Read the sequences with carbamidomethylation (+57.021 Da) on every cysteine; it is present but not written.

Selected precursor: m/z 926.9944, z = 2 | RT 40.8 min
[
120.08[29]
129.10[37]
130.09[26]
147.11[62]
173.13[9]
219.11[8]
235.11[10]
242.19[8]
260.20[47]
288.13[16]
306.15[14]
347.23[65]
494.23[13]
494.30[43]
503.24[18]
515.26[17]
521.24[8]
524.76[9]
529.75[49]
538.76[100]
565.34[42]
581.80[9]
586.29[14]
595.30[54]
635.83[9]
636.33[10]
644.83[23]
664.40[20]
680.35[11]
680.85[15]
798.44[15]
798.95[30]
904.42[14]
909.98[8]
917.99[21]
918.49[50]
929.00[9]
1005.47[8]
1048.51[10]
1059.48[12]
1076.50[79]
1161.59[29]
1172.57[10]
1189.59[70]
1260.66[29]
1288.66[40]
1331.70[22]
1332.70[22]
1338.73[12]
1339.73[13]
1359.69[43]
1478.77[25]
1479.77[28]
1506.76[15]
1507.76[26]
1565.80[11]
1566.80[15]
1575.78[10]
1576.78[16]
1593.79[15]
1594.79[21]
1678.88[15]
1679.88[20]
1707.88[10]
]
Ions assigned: 147.11 -> y1 +K; 260.20 -> y2 +L; 347.23 -> y3 +S; 494.30 -> y4 +F; 565.34 -> y5 +A; 664.40 -> y6 +V; 1338.73 -> y12; 798.44 -> y14++ +TR; 515.26 -> b4; 904.42 -> b7 +PYE; 1005.47 -> b8 +T; 503.24 -> b8++; 1076.50 -> b9 +A; 538.76 -> b9++; 1189.59 -> b10 +I; 595.30 -> b10++; 1288.66 -> b11 +V; 644.83 -> b11++; 1359.69 -> b12 +A; 680.35 -> b12++; 1506.76 -> b13 +F; 1593.79 -> b14 +S; 129.10 -> y1-H2O; 130.09 -> y1-NH3; 242.19 -> y2-H2O; 494.23 -> b8-H2O++; 1059.48 -> b9-NH3; 529.75 -> b9-H2O++; 1172.57 -> b10-NH3; 586.29 -> b10-H2O++; 635.83 -> b11-H2O++; 1575.78 -> b14-H2O; 1048.51 -> a9; 1161.59 -> a10; 1260.66 -> a11; 1331.70 -> a12; 1478.77 -> a13; 1565.80 -> a14; 917.99 -> precursor-H2O++; 918.49 -> precursor-NH3++; 219.11 -> AF internal; 235.11 -> FS internal; 288.13 -> AFS-H2O internal; 306.15 -> AFS internal; 120.08 -> imm. F; 636.33 -> b11-H2O++ M+1; 680.85 -> b12++ M+1; 1332.70 -> a12 M+1; 1339.73 -> y12 M+1; 1479.77 -> a13 M+1; 1507.76 -> b13 M+1; 1566.80 -> a14 M+1; 1576.78 -> b14-H2O M+1; 1594.79 -> b14 M+1
Match: QETRPYETAIVAFSLK
Conf.: secure
Precursor mass error: +0.6 ppm
Matched intensity: 92%
Backbone bonds with an ion: 11 of 15
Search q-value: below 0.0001

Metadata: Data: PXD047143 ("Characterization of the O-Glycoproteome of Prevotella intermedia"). The specimen is from Prevotella intermedia ATCC 25611 = DSM 20706. Experimental condition: strain: ATCC 25611. The digest was prepared with trypsin. Instrument of acquisition: Orbitrap Fusion Lumos.